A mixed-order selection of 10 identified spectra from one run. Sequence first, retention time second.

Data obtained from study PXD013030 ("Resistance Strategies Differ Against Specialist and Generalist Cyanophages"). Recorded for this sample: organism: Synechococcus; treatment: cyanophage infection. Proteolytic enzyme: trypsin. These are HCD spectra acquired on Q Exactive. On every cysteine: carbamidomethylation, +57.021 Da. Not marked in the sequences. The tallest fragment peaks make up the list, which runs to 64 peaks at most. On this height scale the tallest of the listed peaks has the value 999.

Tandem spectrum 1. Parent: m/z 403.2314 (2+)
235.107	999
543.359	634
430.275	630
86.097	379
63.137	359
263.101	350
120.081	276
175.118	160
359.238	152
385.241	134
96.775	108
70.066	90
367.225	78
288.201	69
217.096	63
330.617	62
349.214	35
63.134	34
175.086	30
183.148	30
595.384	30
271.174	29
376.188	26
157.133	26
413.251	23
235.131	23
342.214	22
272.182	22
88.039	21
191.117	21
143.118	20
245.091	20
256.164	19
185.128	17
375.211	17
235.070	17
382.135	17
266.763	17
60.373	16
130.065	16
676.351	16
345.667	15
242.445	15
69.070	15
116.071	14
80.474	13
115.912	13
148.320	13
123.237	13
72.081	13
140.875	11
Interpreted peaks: 175.118 y1 +R, 288.201 y2 +L, 359.238 y3 +A, 430.275 y4 +A, 543.359 y5 +L, 272.182 y5^2+, 263.101 b2 +DF, 376.188 b3 +L, 271.174 y2-NH3, 342.214 y3-NH3, 413.251 y4-NH3, 245.091 b2-H2O, 88.039 a1, 235.107 a2, 157.133 int. LA-CO, 185.128 int. LA, 256.164 int. LAA, 86.097 immonium L/I, 120.081 immonium F
Sequence: DFLAALR (confidence 0.99)
Eluted at 174.6 min

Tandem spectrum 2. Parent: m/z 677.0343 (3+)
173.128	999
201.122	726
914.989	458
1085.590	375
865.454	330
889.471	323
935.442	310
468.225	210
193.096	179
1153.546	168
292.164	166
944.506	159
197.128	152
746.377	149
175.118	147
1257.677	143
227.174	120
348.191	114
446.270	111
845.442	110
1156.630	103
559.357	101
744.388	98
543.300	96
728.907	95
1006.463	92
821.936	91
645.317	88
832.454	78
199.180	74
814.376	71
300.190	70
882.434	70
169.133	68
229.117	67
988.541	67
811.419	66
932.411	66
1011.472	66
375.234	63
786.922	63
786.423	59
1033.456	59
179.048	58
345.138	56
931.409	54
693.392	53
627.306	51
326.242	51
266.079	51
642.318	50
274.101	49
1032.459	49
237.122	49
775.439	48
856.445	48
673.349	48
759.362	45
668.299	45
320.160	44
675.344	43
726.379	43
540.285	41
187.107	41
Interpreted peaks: 175.118 y1 +R, 375.234 y3 +SL, 446.270 y4 +A, 559.357 y5 +L, 775.439 y7 +SE, 832.454 y8 +G, 889.471 y9 +G, 988.541 y10 +V, 1085.590 y11 +P, 543.300 y11^2+, 1156.630 y12 +A, 1257.677 y13 +T, 693.392 y14^2+ +K, 728.907 y15^2+ +A, 786.423 y16^2+ +D, 821.936 y17^2+ +A, 865.454 y18^2+ +S, 914.989 y19^2+ +V, 201.122 b2 +TV, 300.190 b3 +V, 944.506 b10, 856.445 b9-NH3, 173.128 a2, 169.133 int. PV-CO, 187.107 int. VS, 197.128 int. PV, 274.101 int. SAD, 345.138 int. SADA, 786.922 y16^2+ isotope
Sequence: TVVSADAKTAPVGGSELASLR (confidence 0.99)
Eluted at 137.4 min

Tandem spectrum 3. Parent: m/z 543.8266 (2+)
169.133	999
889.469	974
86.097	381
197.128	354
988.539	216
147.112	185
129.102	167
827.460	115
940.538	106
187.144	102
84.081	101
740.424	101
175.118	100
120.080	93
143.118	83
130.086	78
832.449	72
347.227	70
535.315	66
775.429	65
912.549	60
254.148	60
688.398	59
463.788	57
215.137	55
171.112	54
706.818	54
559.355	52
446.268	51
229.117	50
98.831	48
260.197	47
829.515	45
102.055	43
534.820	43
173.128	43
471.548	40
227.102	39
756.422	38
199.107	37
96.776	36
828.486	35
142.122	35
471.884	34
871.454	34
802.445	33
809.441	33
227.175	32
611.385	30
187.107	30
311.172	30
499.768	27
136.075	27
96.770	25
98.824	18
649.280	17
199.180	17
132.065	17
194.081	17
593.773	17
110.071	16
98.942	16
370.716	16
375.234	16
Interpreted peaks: 147.112 y1 +K, 260.197 y2 +L, 347.227 y3 +S, 611.385 b5, 740.424 b6 +E, 370.716 b6^2+, 827.460 b7 +S, 940.538 b8 +L, 129.102 y1-H2O, 130.086 y1-NH3, 809.441 b7-H2O, 912.549 a8, 534.820 p-H2O^2+, 535.315 p-NH3^2+, 84.081 immonium K-NH3, 86.097 immonium L/I, 102.055 immonium E
Sequence: RLEVLESLK (confidence 0.99)
Eluted at 133.6 min

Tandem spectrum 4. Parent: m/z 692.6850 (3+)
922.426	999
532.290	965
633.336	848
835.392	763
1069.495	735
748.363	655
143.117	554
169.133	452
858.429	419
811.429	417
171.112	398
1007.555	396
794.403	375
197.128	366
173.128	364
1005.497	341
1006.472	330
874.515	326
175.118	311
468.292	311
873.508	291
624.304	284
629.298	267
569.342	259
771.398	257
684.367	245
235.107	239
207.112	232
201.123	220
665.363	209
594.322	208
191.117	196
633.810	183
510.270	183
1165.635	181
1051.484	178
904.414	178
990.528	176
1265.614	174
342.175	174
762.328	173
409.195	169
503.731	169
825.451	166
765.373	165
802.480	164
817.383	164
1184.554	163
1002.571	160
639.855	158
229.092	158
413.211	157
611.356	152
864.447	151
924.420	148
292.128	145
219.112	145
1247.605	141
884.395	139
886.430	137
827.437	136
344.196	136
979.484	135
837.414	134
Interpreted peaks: 175.118 y1 +R, 532.290 y4 +PM[Oxidation]I, 633.336 y5 +T, 748.363 y6 +D, 835.392 y7 +S, 922.426 y8 +S, 1069.495 y9 +F, 1265.614 y11 +PV, 171.112 b2 +GI, 811.429 b8, 1007.555 b10 +PV, 468.292 y4-CH4SO, 569.342 y5-CH4SO, 684.367 y6-CH4SO, 771.398 y7-CH4SO, 817.383 y7-H2O, 409.195 y7-H2O^2+, 858.429 y8-CH4SO, 904.414 y8-H2O, 1005.497 y9-CH4SO, 1051.484 y9-H2O, 1247.605 y11-H2O, 624.304 y11-H2O^2+, 594.322 b6-NH3, 665.363 b7-NH3, 794.403 b8-NH3, 990.528 b10-NH3, 143.117 a2, 169.133 int. PV-CO, 197.128 int. PV, 207.112 int. FS-CO, 229.092 int. NN, 235.107 int. FS, 342.175 int. NNL, 344.196 int. PVF, 413.211 int. NNLA
Sequence: GIVNNLAEPVFSSDTPM[Oxidation]IR (confidence 0.99)
Eluted at 186.6 min

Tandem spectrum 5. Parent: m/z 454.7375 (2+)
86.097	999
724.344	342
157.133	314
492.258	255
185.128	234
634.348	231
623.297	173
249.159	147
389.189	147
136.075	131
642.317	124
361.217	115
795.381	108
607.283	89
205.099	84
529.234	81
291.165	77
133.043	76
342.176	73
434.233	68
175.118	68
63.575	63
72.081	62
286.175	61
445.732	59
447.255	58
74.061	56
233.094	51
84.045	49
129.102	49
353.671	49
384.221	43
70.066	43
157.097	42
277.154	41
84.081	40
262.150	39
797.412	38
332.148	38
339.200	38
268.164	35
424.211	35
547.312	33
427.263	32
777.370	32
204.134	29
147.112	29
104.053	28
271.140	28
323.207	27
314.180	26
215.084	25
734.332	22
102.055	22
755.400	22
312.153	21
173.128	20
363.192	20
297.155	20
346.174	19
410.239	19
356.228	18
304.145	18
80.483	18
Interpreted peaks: 175.118 y1 +R, 262.150 y2 +S, 361.217 y3 +V, 492.258 y4 +M, 623.297 y5 +M, 312.153 y5^2+, 724.344 y6 +T, 795.381 y7 +A, 185.128 b2 +LA, 286.175 b3 +T, 353.671 y6-H2O^2+, 777.370 y7-H2O, 389.189 y7-H2O^2+, 268.164 b3-H2O, 157.133 a2, 445.732 p-H2O^2+, 205.099 int. TM-CO, 215.084 int. TM-H2O, 233.094 int. TM, 72.081 immonium V, 74.061 immonium T, 86.097 immonium L/I, 104.053 immonium M
Sequence: LATMMVSR (confidence 0.99)
Eluted at 100.7 min

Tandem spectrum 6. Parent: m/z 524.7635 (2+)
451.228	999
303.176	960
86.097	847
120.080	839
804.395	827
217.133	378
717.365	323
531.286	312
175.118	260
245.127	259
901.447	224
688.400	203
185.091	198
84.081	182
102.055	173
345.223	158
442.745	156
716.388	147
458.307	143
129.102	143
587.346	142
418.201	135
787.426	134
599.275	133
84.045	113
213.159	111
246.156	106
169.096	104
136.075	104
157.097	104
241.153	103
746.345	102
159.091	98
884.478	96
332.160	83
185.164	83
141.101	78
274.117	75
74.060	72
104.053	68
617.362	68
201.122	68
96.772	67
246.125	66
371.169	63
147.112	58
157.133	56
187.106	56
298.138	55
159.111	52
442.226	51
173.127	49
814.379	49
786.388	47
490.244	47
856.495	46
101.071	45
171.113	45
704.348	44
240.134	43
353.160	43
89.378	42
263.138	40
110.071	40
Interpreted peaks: 175.118 y1 +R, 303.176 y2 +Q, 418.201 y3 +D, 531.286 y4 +L, 717.365 y5 +W, 804.395 y6 +S, 901.447 y7 +P, 451.228 y7^2+, 245.127 b2 +FP, 332.160 b3 +S, 746.345 b6 +WLD, 786.388 y6-H2O, 442.226 y7-H2O^2+, 217.133 a2, 157.097 int. PS-CO, 185.091 int. PS, 246.125 int. SW-CO, 274.117 int. SW, 353.160 int. PSW-H2O, 371.169 int. PSW, 599.275 int. PSWLD, 84.045 immonium Q-NH3, 86.097 immonium L/I, 101.071 immonium Q, 120.080 immonium F, 159.091 immonium W
Sequence: FPSWLDQR (confidence 0.99)
Eluted at 167.0 min

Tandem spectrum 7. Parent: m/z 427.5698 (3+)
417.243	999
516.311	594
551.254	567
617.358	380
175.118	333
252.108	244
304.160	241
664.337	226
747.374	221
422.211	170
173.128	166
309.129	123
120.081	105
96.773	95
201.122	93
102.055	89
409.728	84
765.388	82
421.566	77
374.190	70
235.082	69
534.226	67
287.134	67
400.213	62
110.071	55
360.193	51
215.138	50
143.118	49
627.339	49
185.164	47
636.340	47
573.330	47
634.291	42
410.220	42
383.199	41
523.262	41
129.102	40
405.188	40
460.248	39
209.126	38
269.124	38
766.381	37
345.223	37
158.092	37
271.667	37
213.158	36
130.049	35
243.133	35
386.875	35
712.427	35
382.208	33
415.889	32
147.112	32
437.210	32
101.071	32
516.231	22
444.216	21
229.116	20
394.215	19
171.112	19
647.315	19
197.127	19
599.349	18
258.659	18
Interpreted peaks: 175.118 y1 +R, 304.160 y2 +E, 417.243 y3 +L, 209.126 y3^2+, 516.311 y4 +V, 258.659 y4^2+, 617.358 y5 +T, 252.108 b2 +NH, 309.129 b3 +G, 422.211 b4 +L, 551.254 b5 +E, 664.337 b6 +L, 765.388 b7 +T, 383.199 b7^2+, 158.092 y1-NH3, 287.134 y2-NH3, 400.213 y3-NH3, 599.349 y5-H2O, 712.427 y6-H2O, 235.082 b2-NH3, 405.188 b4-NH3, 534.226 b5-NH3, 647.315 b6-NH3, 747.374 b7-H2O, 374.190 b7-H2O^2+, 394.215 a4, 523.262 a5, 636.340 a6, 421.566 p-H2O^3+, 143.118 int. GL-CO, 171.112 int. GL, 173.128 int. TV-CO, 185.164 int. VL-CO, 197.127 int. LT-H2O, 201.122 int. TV, 213.158 int. VL, 215.138 int. LT, 243.133 int. LE, 437.210 int. HGLE, 102.055 immonium E, 110.071 immonium H
Sequence: NHGLELTVLER (confidence 0.99)
Eluted at 145.1 min

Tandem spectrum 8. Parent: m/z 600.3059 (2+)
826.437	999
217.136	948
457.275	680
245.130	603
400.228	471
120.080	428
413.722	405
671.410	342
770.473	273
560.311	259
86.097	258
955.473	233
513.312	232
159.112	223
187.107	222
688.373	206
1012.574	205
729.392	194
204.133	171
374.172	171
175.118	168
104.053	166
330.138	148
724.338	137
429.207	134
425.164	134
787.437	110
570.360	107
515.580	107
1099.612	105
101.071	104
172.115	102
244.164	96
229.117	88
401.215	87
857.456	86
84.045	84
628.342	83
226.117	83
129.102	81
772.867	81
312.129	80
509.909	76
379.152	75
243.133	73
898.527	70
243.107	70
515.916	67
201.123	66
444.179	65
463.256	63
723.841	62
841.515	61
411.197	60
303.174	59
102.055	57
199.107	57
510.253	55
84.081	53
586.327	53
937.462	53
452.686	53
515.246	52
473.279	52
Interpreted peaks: 175.118 y1 +R, 303.174 y2 +Q, 400.228 y3 +P, 513.312 y4 +I, 628.342 y5 +D, 729.392 y6 +T, 826.437 y7 +P, 413.722 y7^2+, 955.473 y8 +E, 245.130 b2 +ML, 374.172 b3 +E, 937.462 y8-H2O, 217.136 a2, 199.107 int. PT, 201.123 int. DI-CO, 226.117 int. PQ, 229.117 int. DI, 243.133 int. LE, 84.045 immonium E-H2O, 86.097 immonium L/I, 101.071 immonium Q, 102.055 immonium E, 104.053 immonium M
Sequence: MLEPTDIPQR (confidence 0.99)
Eluted at 121.8 min

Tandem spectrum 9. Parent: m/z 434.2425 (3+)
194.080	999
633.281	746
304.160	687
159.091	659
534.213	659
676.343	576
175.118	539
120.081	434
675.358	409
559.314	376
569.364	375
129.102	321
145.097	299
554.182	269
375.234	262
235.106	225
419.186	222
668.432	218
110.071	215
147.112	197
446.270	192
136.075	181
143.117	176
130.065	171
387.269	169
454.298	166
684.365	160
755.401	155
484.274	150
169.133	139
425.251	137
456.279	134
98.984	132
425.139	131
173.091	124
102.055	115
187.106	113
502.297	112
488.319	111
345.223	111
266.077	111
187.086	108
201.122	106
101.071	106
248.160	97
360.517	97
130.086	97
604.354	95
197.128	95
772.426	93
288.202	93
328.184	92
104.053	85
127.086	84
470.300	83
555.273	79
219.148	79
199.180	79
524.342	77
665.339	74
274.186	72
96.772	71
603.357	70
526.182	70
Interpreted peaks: 175.118 y1 +R, 304.160 y2 +E, 419.186 y3 +D, 534.213 y4 +D, 633.281 y5 +V, 470.300 b4, 569.364 b5 +V, 668.432 b6 +V, 169.133 b3-H2O^2+, 328.184 int. IDV, 456.279 int. KIDV, 102.055 immonium E
Sequence: LKIDVVVDDER (confidence 0.99)
Eluted at 131.1 min

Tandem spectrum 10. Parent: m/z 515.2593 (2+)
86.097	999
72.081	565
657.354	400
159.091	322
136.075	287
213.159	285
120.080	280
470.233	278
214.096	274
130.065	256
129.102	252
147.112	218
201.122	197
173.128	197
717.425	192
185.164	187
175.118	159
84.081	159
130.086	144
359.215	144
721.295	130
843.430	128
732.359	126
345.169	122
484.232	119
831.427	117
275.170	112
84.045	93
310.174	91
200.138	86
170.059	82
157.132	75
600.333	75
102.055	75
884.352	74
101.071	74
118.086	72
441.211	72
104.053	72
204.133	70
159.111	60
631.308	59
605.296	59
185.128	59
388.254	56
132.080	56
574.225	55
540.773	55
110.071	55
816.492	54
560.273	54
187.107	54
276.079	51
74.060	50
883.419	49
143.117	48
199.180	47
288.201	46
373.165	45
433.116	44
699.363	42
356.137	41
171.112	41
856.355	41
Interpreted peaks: 147.112 y1 +K, 204.133 y2 +G, 275.170 y3 +A, 388.254 y4 +L, 600.333 y6 +PD, 657.354 y7 +G, 843.430 y8 +W, 373.165 b2 +WW, 129.102 y1-H2O, 130.086 y1-NH3, 187.107 y2-NH3, 345.169 a2, 84.081 immonium K-NH3, 86.097 immonium L/I, 159.091 immonium W
Sequence: WWGPDLAGK (confidence 0.99)
Eluted at 167.3 min